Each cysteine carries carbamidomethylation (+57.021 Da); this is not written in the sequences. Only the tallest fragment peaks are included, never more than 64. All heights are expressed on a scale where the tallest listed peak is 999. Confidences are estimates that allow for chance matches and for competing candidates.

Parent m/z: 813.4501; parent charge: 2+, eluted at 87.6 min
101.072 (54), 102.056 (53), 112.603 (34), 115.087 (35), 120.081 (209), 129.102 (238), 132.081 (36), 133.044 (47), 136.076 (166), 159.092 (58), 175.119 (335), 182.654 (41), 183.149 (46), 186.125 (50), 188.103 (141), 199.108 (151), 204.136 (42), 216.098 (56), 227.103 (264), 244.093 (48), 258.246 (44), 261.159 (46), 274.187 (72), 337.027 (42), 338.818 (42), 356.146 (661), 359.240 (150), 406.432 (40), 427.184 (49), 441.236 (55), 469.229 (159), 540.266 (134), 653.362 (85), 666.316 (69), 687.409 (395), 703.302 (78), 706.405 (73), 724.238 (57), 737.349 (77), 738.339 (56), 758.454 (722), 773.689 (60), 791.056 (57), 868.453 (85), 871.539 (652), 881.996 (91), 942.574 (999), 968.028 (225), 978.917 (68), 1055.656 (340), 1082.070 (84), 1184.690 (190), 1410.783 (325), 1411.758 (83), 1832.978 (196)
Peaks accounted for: 175.119 y1, 359.240 y3, 687.409 y6, 758.454 y7, 871.539 y8, 942.574 y9, 1055.656 y10, 1184.690 y11, 1410.783 y13, 216.098 b2, 868.453 b8, 666.316 b6-H2O, 737.349 b7-H2O, 738.339 b7-NH3, 188.103 a2, 199.108 internal-TP, 227.103 internal-PE, 356.146 internal-PEE, 469.229 internal-PEEI, 540.266 internal-PEEIA, 101.072 imm Q, 102.056 imm E
Plausible peptides:
  NTPEEIALATVQALR	firm
Modifications: none
Mass error: +4.4 ppm
Bond coverage: 9 of 14
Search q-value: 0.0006
Neutral mass: 1624.886 Da
Stretches of unproven order: N1-T2, P3-E4, T10-Q12, A13-L14

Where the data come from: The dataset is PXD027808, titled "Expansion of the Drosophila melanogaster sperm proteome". The sample was prepared from Drosophila melanogaster. Sperm in LDS buffer with reducing agent, 1D SDS-PAGE, in-gel trypsin digestion; nano C18 EASY-spray column, 120 min acetonitrile gradient; Q Exactive, data-dependent Top 20 MS/MS. Digestion: trypsin. Recorded on Q Exactive.